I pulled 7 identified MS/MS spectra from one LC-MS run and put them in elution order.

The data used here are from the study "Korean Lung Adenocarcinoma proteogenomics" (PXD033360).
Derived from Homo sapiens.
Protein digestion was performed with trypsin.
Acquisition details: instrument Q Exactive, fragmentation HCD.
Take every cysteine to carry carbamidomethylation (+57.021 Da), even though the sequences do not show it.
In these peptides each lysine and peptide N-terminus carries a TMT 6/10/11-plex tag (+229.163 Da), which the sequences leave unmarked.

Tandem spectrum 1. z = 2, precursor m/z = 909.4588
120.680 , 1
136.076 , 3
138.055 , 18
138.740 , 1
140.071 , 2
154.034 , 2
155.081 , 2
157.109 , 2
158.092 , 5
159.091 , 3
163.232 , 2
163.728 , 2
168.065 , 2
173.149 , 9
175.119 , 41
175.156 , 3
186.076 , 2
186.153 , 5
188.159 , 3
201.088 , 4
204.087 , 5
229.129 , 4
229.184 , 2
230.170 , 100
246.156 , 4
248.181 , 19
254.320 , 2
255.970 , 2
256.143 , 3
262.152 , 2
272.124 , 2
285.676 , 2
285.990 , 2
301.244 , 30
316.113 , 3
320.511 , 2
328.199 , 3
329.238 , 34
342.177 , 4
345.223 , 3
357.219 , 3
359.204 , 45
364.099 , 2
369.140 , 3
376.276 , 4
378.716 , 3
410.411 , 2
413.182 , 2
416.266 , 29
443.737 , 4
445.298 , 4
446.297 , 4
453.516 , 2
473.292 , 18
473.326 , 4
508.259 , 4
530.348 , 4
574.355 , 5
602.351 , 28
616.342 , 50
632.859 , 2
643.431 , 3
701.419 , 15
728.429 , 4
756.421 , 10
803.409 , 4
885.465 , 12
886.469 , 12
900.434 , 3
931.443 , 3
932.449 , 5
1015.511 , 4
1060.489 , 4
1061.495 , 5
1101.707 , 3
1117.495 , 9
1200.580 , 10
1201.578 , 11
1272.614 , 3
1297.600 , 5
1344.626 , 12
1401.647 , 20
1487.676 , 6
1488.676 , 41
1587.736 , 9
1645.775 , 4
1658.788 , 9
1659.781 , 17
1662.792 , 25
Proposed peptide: VSGPWEEADAEAVAR at M+2 (confidence 99%)
Ion assignments:
y1: 175.119
y2: 246.156
y3: 345.223
y6: 616.342
y9: 931.443
y10: 1060.489
y14: 1487.676
b1: 329.238
b2: 416.266
b3: 473.292
b5: 756.421
b6: 885.465
b9: 1200.580
y1-H2O: 157.109
y1-NH3: 158.092
y2-NH3: 229.129
y3-NH3: 328.199
a1: 301.244
a3: 445.298
a5: 728.429
int. AEA: 272.124
int. EAD: 316.113
int. PWE: 413.182
immonium W: 159.091
intact tag: 230.170
b6 13C: 886.469
y9 13C: 932.449
y10 13C: 1061.495
b9 13C: 1201.578
y14 13C: 1488.676

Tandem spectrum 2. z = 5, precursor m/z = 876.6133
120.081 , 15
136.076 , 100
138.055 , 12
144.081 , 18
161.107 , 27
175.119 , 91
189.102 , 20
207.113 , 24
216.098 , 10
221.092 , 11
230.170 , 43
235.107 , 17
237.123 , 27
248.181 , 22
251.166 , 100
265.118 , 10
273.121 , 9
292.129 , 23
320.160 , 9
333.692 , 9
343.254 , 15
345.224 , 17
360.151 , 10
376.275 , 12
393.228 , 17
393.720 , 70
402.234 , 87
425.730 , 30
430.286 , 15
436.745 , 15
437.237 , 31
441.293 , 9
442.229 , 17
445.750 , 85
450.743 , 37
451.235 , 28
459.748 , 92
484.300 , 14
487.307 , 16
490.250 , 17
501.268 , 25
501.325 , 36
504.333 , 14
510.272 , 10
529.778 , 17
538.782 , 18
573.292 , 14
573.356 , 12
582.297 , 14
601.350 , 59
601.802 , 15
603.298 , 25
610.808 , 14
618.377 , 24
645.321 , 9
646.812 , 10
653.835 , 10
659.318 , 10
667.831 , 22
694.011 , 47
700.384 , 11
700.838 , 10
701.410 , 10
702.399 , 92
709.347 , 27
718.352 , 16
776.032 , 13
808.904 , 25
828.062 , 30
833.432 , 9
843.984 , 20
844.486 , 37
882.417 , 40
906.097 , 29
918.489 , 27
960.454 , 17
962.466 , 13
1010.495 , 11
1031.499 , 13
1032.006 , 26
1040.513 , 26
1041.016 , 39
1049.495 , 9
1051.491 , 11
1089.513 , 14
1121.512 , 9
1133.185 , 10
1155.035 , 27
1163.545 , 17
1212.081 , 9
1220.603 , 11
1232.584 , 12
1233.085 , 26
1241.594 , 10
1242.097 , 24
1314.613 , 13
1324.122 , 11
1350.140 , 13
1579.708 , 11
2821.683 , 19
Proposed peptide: LSGNM[Oxidation]FSTGSGNTYAYGVMDSGYRPNLSPEEAYDLGRR at M+1 (confidence 85%)
Ion assignments:
y1: 175.119
y4: 501.325
y4(2+): 251.166
y7(2+): 425.730
y8(2+): 490.250
y10(2+): 603.298
y11(2+): 646.812
y14(2+): 808.904
y18(2+): 1040.513
y18(3+): 694.011
y20(2+): 1163.545
y20(3+): 776.032
y22(2+): 1241.594
y22(3+): 828.062
y23(3+): 882.417
y24(3+): 906.097
y25(3+): 960.454
b1: 343.254
b2: 430.286
b3: 487.307
b4: 601.350
y4-NH3: 484.300
y7-NH3: 833.432
y8-NH3: 962.466
y18-H2O(2+): 1031.499
y18-NH3(2+): 1032.006
y19-NH3(2+): 1089.513
y20-NH3(2+): 1155.035
y22-H2O(2+): 1232.584
y22-NH3(2+): 1233.085
y23-NH3(2+): 1314.613
y24-NH3(2+): 1350.140
b7-CH4SO: 918.489
b11-CH4SO: 1220.603
a4: 573.356
int. GNT: 273.121
int. AYG: 292.129
int. YGV: 320.160
int. SGNT: 360.151
immonium F: 120.081
immonium Y: 136.076
intact tag: 230.170
y18(2+) 13C: 1041.016
y22(2+) 13C: 1242.097

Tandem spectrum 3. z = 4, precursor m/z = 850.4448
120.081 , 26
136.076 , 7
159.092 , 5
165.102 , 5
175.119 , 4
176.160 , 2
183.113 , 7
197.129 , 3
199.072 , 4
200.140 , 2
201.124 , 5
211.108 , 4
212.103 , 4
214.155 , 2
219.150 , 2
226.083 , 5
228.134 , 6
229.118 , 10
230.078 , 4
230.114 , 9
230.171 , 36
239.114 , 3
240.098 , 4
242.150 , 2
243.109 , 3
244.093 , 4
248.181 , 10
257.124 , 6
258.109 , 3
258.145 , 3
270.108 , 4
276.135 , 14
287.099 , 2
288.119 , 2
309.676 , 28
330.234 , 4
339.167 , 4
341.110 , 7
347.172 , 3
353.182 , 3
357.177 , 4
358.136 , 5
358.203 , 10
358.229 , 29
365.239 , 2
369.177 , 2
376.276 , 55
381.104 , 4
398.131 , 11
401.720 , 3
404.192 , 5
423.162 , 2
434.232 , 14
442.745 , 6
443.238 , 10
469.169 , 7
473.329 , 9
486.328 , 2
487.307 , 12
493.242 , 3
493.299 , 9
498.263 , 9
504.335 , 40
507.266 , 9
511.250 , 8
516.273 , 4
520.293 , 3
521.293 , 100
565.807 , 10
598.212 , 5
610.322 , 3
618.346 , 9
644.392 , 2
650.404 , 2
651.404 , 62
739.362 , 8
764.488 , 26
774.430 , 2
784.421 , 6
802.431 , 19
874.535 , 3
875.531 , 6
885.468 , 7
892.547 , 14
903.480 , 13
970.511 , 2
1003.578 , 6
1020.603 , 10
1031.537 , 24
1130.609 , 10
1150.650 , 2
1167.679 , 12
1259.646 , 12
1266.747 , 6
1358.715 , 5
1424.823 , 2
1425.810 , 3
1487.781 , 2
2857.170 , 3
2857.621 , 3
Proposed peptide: QYPPSTQVEVQNDGAESAVFQQLFQK at M+2 (confidence 95%)
Ion assignments:
y1: 376.276
y2: 504.335
y3: 651.404
y4: 764.488
y5: 892.547
y6: 1020.603
y7: 1167.679
y8: 1266.747
y10: 1424.823
b1: 358.229
b2: 521.293
b3: 618.346
b5: 802.431
b6: 903.480
b7: 1031.537
b8: 1130.609
b9: 1259.646
b10: 1358.715
y2-H2O: 486.328
y2-NH3: 487.307
y6-NH3: 1003.578
y7-NH3: 1150.650
b5-H2O: 784.421
b6-H2O: 885.468
a1: 330.234
a2: 493.299
int. QV-CO: 200.140
int. VE-CO: 201.124
int. VE-H2O: 211.108
int. TQ-H2O: 212.103
int. QL-CO: 214.155
int. QV: 228.134
int. VE: 229.118
int. ND: 230.078
int. TQ: 230.114
int. GAE-H2O: 240.098
int. QL: 242.150
int. QN: 243.109
int. DGA: 244.093
int. QQ: 257.124
int. GAE: 258.109
int. SAV: 258.145
int. AES-H2O: 270.108
int. FQ: 276.135
int. NDG: 287.099
int. AES: 288.119
int. QVE-H2O: 339.167
int. QVE: 357.177
int. QND: 358.136
int. FQQ: 404.192
int. PPSTQ: 511.250
int. PPSTQV: 610.322
immonium F: 120.081
immonium Y: 136.076
intact tag: 230.171

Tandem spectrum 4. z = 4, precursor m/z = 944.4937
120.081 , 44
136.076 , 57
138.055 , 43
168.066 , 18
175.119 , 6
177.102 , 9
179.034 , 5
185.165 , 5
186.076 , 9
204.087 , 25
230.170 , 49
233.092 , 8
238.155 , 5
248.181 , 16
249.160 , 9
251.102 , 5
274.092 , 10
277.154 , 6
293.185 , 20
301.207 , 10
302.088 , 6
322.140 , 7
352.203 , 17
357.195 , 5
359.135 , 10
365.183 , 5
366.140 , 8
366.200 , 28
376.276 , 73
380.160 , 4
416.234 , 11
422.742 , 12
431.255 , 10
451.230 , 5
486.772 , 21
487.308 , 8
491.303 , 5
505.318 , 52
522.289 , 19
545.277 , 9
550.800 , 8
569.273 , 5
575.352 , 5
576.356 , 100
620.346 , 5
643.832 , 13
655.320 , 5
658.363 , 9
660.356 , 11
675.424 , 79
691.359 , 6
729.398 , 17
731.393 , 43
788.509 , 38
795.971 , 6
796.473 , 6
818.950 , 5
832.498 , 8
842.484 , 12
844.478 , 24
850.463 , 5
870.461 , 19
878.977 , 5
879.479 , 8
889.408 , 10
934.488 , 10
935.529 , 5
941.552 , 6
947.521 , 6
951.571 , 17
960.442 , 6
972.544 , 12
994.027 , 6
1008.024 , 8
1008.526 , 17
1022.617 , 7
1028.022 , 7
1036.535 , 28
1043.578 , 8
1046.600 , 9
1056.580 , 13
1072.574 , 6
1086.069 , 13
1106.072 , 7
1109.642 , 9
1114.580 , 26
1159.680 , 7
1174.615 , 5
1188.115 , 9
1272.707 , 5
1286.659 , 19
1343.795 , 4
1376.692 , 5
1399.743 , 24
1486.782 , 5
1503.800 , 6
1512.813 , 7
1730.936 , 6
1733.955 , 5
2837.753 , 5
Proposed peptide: AFMEALQAGADISMIGQFGVSFYSAYLVAEK at M+2 (confidence 90%)
Ion assignments:
y1: 376.276
y2: 505.318
y3: 576.356
y4: 675.424
y5: 788.509
y6: 951.571
y7: 1022.617
y8: 1109.642
y9: 1272.707
b1: 301.207
y2-H2O: 487.308
int. YSA: 322.140
immonium F: 120.081
immonium Y: 136.076
intact tag: 230.170

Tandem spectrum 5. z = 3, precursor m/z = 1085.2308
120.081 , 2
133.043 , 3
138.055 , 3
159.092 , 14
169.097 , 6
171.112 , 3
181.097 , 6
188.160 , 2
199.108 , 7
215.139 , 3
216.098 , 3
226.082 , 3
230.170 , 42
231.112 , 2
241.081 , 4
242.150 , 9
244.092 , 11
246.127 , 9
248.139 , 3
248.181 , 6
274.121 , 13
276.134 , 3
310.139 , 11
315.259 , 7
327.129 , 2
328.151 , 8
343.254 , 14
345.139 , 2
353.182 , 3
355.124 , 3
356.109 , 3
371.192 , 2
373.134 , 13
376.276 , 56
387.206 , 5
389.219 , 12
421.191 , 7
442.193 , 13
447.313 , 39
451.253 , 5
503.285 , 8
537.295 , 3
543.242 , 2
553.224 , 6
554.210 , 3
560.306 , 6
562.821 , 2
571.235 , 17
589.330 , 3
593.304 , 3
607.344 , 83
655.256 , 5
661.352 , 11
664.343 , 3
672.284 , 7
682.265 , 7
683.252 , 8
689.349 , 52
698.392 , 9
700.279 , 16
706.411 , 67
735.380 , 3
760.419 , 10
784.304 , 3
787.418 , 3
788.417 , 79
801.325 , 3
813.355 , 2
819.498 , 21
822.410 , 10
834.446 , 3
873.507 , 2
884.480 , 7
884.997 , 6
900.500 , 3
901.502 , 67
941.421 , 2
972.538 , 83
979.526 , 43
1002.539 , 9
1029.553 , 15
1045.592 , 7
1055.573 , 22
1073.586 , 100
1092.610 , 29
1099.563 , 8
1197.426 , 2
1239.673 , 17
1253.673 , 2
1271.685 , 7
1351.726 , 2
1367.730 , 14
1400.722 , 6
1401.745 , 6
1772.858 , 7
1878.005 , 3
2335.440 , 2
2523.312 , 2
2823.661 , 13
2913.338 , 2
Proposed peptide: LCGEVLATPTENEEIQFLCIVCAK at M+1 (confidence 99%)
Ion assignments:
y1: 376.276
y2: 447.313
y3: 607.344
y4: 706.411
y5: 819.498
y6: 979.526
y7: 1092.610
y8: 1239.673
y9: 1367.730
b1: 343.254
b2: 503.285
b3: 560.306
b4: 689.349
b5: 788.417
b6: 901.502
b7: 972.538
b8: 1073.586
b10: 1271.685
b11: 1400.722
b14: 1772.858
y3-H2O: 589.330
b8-H2O: 1055.573
b10-H2O: 1253.673
a1: 315.259
a4: 661.352
a5: 760.419
a6: 873.507
a8: 1045.592
int. TP-CO: 171.112
int. TP-H2O: 181.097
int. TP: 199.108
int. EN-CO: 216.098
int. EN-H2O: 226.082
int. IQ: 242.150
int. EN: 244.092
int. LC-CO: 246.127
int. QF-CO: 248.139
int. LC: 274.121
int. QF: 276.134
int. PTE-H2O: 310.139
int. TEN-H2O: 327.129
int. PTE: 328.151
int. TEN: 345.139
int. EIQ-H2O: 353.182
int. ENE-H2O: 355.124
int. EIQ: 371.192
int. ENE: 373.134
int. LCI: 387.206
int. IQF: 389.219
int. FLC: 421.191
int. PTEN: 442.193
int. PTENE: 571.235
int. PTENEE: 700.279
immonium F: 120.081
immonium C(cam): 133.043
intact tag: 230.170

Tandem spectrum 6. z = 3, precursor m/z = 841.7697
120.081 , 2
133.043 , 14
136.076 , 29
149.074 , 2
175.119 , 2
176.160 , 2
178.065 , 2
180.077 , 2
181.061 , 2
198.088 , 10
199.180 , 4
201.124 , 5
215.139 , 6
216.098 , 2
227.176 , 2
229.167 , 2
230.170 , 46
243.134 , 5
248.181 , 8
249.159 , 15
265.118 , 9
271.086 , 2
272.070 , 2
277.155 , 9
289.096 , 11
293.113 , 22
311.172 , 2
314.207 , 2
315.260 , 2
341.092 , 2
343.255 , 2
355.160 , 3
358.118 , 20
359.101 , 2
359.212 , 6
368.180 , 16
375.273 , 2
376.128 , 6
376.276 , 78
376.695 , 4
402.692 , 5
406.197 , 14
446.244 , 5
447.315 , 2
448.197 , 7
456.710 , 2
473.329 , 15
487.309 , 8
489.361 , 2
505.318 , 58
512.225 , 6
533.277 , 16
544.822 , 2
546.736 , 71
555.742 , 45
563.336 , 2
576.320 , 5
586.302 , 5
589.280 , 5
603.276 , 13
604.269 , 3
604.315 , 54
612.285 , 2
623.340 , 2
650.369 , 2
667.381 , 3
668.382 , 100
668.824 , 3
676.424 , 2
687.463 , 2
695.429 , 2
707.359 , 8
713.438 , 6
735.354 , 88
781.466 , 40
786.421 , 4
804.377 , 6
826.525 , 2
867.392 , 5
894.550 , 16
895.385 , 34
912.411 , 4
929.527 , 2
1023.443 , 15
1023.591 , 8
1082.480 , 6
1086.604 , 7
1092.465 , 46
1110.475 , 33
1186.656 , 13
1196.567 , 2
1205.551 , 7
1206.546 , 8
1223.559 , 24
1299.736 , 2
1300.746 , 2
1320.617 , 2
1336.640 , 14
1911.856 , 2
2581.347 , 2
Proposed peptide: ESSAMCQSLLYELLYEK at M+1 (confidence 99%)
Ion assignments:
y1: 376.276
y2: 505.318
y3: 668.382
y4: 781.466
y5: 894.550
y6: 1023.591
y7: 1186.656
y8: 1299.736
y8(2+): 650.369
b1: 359.212
b2: 446.244
b3: 533.277
b4: 604.315
b5: 735.354
b6: 895.385
b7: 1023.443
b8: 1110.475
b9: 1223.559
b10: 1336.640
y2-H2O: 487.309
b4-H2O: 586.302
b8-H2O: 1092.465
b9-H2O: 1205.551
a4: 576.320
a5: 707.359
a6: 867.392
a8: 1082.480
int. QS-H2O: 198.088
int. LL-CO: 199.180
int. SL: 201.124
int. EL-CO: 215.139
int. QS: 216.098
int. LL: 227.176
int. EL: 243.134
int. LY-CO: 249.159
int. YE-CO: 265.118
int. LY: 277.155
int. CQ: 289.096
int. YE: 293.113
int. SLL: 314.207
int. CQS-H2O: 358.118
int. CQS: 376.128
int. LYE: 406.197
immonium C(cam): 133.043
immonium Y: 136.076
intact tag: 230.170
b9-H2O 13C: 1206.546
y8 13C: 1300.746

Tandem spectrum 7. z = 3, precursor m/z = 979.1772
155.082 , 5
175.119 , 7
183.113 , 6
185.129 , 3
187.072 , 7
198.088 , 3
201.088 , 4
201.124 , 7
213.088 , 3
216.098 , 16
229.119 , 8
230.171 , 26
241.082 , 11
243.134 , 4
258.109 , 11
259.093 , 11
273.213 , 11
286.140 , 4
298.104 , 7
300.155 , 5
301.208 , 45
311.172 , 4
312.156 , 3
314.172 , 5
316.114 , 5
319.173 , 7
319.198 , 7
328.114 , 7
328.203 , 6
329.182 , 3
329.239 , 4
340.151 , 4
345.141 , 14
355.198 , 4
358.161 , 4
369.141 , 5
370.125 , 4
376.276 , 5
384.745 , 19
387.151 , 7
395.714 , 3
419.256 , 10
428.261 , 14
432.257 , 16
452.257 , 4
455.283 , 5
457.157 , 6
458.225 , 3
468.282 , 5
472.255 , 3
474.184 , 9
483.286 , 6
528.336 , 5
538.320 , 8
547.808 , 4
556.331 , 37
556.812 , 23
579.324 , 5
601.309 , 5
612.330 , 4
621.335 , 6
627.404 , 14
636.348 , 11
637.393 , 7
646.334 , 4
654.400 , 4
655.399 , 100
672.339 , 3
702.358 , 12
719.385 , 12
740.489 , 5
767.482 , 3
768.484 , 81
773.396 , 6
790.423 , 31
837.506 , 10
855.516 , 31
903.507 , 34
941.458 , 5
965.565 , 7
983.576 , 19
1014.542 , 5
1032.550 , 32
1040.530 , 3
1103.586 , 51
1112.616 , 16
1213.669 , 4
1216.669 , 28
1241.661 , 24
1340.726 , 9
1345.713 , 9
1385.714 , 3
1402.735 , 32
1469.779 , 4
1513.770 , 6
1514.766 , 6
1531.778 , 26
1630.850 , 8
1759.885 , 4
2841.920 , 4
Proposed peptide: APGTVLSQEEVEGELAELAM[Oxidation]GFLGSR (confidence 90%)
Ion assignments:
y1: 175.119
y3: 319.173
y4: 432.257
y5: 579.324
y6: 636.348
b1: 301.208
b3: 455.283
b4: 556.331
b5: 655.399
b6: 768.484
b7: 855.516
b8: 983.576
b9: 1112.616
b10: 1241.661
b11: 1340.726
b12: 1469.779
y7-CH4SO: 719.385
y8-CH4SO: 790.423
y9-CH4SO: 903.507
y10-CH4SO: 1032.550
y11-CH4SO: 1103.586
y12-CH4SO: 1216.669
y13-CH4SO: 1345.713
y14-CH4SO: 1402.735
y15-CH4SO: 1531.778
y16-CH4SO: 1630.850
y17-CH4SO: 1759.885
b4-H2O: 538.320
b5-H2O: 637.393
b7-H2O: 837.506
b8-H2O: 965.565
a1: 273.213
a4: 528.336
a5: 627.404
a6: 740.489
a10: 1213.669
int. VEG: 286.140
int. EGE-H2O: 298.104
int. GEL: 300.155
int. LSQ-H2O: 311.172
int. ELA: 314.172
int. EGE: 316.114
int. LSQ: 329.182
int. EEV-H2O: 340.151
int. SQE: 345.141
int. PGTV: 355.198
int. EEV: 358.161
int. QEE-H2O: 369.141
int. QEE: 387.151
int. LSQE: 458.225
int. PGTVL: 468.282
int. SQEE: 474.184
intact tag: 230.171